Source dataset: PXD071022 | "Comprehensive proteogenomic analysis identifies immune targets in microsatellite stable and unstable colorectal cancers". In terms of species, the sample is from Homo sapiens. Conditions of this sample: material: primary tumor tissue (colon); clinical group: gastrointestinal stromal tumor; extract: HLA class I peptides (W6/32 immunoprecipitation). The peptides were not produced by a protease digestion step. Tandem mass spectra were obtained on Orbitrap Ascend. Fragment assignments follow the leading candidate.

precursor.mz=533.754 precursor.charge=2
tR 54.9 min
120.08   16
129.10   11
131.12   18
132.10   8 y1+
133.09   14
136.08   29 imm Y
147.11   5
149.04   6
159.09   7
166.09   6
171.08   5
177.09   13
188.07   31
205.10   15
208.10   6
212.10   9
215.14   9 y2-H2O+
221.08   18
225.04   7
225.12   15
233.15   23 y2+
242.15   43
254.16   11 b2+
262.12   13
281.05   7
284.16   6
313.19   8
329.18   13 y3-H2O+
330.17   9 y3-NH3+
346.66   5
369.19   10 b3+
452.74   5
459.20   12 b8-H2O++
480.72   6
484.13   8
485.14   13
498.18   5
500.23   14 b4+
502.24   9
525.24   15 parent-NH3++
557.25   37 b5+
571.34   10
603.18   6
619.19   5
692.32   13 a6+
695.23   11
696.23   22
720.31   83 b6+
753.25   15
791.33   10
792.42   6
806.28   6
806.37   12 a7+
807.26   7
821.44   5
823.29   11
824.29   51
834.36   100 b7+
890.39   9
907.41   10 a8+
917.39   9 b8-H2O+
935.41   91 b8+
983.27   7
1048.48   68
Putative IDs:
#1 RPDMGYNTL (0.99)
Chemical formula: C45H71N13O15S; Monoisotopic mass: 1065.4913 Da; Matched intensity: 47%; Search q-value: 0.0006; Organism: Homo sapiens; Measured neutral mass: 1065.493 Da